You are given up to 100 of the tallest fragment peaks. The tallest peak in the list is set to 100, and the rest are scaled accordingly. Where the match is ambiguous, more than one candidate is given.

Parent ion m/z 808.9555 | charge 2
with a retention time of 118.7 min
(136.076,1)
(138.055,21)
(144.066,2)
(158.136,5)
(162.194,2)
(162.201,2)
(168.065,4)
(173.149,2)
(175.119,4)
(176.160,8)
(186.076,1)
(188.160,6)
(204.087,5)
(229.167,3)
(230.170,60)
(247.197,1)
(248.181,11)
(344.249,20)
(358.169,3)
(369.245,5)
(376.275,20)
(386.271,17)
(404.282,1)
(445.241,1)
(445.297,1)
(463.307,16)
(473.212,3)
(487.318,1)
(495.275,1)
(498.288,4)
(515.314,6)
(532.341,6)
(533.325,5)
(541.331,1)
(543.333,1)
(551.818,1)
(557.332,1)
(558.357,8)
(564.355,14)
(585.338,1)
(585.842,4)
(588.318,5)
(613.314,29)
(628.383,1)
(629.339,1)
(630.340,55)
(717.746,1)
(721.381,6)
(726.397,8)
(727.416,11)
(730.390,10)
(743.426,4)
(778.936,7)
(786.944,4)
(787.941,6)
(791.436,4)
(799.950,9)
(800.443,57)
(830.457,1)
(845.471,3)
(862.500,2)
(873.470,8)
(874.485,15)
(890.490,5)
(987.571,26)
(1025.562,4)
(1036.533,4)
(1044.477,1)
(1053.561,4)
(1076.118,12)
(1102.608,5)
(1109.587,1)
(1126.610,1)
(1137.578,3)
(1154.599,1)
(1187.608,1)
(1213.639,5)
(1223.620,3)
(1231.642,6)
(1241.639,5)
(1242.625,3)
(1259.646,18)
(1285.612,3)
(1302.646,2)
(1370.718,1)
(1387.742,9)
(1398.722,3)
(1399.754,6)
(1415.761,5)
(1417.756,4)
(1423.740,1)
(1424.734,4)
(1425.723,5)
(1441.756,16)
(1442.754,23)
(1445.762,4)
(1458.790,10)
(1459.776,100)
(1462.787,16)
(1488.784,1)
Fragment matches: 136.076 -> imm. Y, 230.170 -> intact tag, 376.275 -> y1, 386.271 -> b1, 445.297 -> y2-H2O, 463.307 -> y2, 487.318 -> a2, 498.288 -> b2-NH3, 515.314 -> b2, 564.355 -> y3, 613.314 -> b3-NH3, 630.340 -> b3, 726.397 -> b4-NH3, 727.416 -> y4, 743.426 -> b4, 799.950 -> prec-H2O 2+, 800.443 -> prec-NH3 2+, 862.500 -> a5, 873.470 -> b5-NH3, 874.485 -> y5, 890.490 -> b5, 987.571 -> y6, 1025.562 -> a6, 1036.533 -> b6-NH3, 1053.561 -> b6, 1102.608 -> y7, 1126.610 -> a7, 1137.578 -> b7-NH3, 1154.599 -> b7, 1213.639 -> y8-H2O, 1223.620 -> b8-H2O, 1231.642 -> y8, 1241.639 -> b8
Proposed sequence: [+229.1629]-REDIFYTSK[+229.1629]
Estimated confidence: near certain
Modifications: a TMT 6/10/11-plex tag on the N-terminus and a TMT 6/10/11-plex tag on K9
Elemental formula: C68[13C]8H119N15[15N]2O21
Monoisotopic mass: 1615.8976 Da
Precursor mass error: -0.7 ppm
Explained intensity: 48%
Bond coverage: 8 of 8

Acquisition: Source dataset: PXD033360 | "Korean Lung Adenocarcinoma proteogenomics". The sample originates from Homo sapiens. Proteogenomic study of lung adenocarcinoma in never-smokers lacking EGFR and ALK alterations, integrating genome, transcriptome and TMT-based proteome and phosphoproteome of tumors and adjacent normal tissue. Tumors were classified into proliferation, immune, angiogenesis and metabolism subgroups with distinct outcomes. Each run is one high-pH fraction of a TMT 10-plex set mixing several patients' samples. Sample conditions: material: lung tissue; clinical group: never-smoker lung adenocarcinoma without EGFR or ALK alteration; extract: tryptic peptides, high-pH reversed-phase fraction, global proteome; fraction: 20. Enzymatic digestion was performed using trypsin. Instrument: Q Exactive; fragmentation: HCD.